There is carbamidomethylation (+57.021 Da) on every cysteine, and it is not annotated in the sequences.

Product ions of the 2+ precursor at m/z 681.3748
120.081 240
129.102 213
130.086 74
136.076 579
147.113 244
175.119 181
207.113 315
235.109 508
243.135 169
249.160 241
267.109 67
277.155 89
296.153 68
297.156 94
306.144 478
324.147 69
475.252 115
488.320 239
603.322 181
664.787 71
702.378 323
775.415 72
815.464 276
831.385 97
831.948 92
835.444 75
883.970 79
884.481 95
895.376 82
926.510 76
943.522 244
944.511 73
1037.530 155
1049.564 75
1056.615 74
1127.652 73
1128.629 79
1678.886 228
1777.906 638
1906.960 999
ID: YAALQIVQNVDK [0.99]
Modifications: none | Precursor error: -0.0 ppm | Share of listed intensity explained: 43% | Bonds covered: 7 of 11 | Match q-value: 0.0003 | Precursor neutral mass: 1360.735 Da | Order not shown by the fragments: Y1-A2, V7-Q8, N9-D11
Assigned peaks:
  129.102 y1-18
  130.086 y1-17
  136.076 immonium Y
  147.113 y1
  207.113 a2
  235.109 b2
  306.144 b3
  475.252 y4
  702.378 y6
  815.464 y7
  943.522 y8
  1056.615 y9
  1127.652 y10

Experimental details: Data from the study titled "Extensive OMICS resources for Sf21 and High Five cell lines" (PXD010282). Organisms in this study: Spodoptera frugiperda and Trichoplusia ni. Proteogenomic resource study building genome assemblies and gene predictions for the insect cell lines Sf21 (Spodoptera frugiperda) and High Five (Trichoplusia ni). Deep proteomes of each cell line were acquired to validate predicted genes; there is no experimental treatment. Recorded for this sample: strain: High Five; material: cells; extract: tryptic peptides, high pH reversed-phase prefractionated; method: MaxQuant Andromeda peak list, HCD FTMS. Peptides were produced with trypsin as the protease. Processing: isotope clusters collapsed and converted to charge 1; other peaks left as measured.